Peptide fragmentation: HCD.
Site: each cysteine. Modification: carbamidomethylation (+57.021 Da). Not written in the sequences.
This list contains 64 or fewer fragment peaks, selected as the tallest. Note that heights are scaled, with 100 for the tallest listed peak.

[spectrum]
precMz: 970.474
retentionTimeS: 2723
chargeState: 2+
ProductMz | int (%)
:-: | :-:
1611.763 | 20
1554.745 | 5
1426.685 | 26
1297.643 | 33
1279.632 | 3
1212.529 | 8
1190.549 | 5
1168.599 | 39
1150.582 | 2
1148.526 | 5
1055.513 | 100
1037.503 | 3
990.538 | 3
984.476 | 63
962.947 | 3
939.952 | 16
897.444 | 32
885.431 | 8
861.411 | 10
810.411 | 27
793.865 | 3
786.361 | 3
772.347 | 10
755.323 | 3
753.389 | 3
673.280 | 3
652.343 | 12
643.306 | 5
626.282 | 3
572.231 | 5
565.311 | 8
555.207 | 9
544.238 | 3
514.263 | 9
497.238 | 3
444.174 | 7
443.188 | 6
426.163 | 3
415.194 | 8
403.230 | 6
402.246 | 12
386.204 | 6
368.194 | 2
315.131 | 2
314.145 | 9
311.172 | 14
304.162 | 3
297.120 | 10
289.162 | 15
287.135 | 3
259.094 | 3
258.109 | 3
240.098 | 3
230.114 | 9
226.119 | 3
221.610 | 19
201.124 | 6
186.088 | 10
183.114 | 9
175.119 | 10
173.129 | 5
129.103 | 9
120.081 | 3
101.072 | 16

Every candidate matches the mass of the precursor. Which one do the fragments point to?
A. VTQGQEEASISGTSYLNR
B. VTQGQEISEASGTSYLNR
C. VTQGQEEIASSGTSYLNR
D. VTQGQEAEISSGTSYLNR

C fits best. Matches among the b and y ions: 18 for A, 16 for B, 21 for C and 17 for D.

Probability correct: 0.99
Peaks accounted for: y1 175.119, y2 289.162, y3 402.246, y4 565.311, y5 652.343, y6 753.389, y7 810.411, y8 897.444, y9 984.476, y10 1055.513, y11 1168.599, y12 1297.643, y13 1426.685, y14 1554.745, y15 1611.763, b2 201.124, b4 386.204, b5 514.263, b6 643.306, b7 772.347, b8 885.431, y10-H2O 1037.503, y11-H2O 1150.582, y12-H2O 1279.632, y16-H2O^2 861.411, b2-H2O 183.114, b3-H2O 311.172, b4-H2O 368.194, b5-NH3 497.238, b6-NH3 626.282, b7-NH3 755.323, a2 173.129, internal-QG 186.088, internal-TQ 230.114, internal-QE-H2O 240.098, internal-QE 258.109, internal-EE 259.094, internal-TQG 287.135, internal-GQE-H2O 297.120, internal-QGQ 314.145, internal-GQE 315.131, internal-TQGQ 415.194, internal-QGQE 443.188, internal-GQEE 444.174, imm(Q) 101.072